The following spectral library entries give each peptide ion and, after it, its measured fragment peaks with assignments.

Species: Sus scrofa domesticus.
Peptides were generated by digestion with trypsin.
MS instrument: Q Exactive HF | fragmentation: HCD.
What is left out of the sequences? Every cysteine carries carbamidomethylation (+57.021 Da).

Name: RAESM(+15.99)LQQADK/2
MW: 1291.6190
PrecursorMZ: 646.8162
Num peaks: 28
101.071 17 immonium Q
129.102 30 y1-18
130.087 13 y1-17
147.113 33 y1
155.268 7
215.120 10
226.118 9
262.140 34 y2
301.469 12
333.176 16 y3
384.709 10
401.501 7
444.209 13 y4-17
579.781 14
591.254 20 b5
606.304 14
614.816 100 parent-64^2+
676.350 12
704.343 11 b6
768.394 22 b7-64
832.394 22 b7
915.415 9
932.468 12
939.500 10
960.455 10 b8
967.503 11
1082.525 22 b10-64
1197.431 8
Certainty: 99%